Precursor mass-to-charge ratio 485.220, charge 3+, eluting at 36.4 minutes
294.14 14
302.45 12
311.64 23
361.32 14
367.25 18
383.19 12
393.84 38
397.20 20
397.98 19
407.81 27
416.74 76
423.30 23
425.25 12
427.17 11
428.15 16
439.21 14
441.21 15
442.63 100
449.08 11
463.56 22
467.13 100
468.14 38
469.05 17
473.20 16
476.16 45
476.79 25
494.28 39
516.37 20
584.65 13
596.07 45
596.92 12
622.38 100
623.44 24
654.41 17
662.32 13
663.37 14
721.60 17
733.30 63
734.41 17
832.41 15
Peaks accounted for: 294.14 [y2]; 367.25 [b8++]; 407.81 [b9-H2O++]; 416.74 [b9++]; 423.30 [y3]; 476.16 [b5]; 494.28 [y4]; 516.37 [b11++]; 622.38 [y5]; 623.44 [y5 M+1]; 654.41 [b13++]; 662.32 [b7]; 733.30 [b8]; 734.41 [b8 M+1]; 832.41 [b9]
Candidates:
* SGEDSADAVQAEFK (confidence 0.99)
PTMs: none; Cleavages seen: 8 of 13; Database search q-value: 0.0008; Measured neutral mass: 1452.638 Da; Order not shown by the fragments: S1-S5, A6-D7

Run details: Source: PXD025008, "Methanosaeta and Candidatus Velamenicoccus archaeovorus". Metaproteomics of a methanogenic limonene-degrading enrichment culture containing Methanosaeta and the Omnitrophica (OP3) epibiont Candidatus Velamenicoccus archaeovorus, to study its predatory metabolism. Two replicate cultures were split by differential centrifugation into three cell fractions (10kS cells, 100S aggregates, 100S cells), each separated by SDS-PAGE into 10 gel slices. Sample conditions: run type: fraction series; organism: Methanosaeta and Candidatus Velamenicoccus archaeovorus (enrichment culture); material: cells; medium: methanogenic medium with limonene as carbon source; fraction: gel slice 01. Cleavage enzyme: trypsin. MS2 spectra: CID, acquired on LTQ Orbitrap Velos. Fragment masses are of low resolution, good to about 0.5 m/z.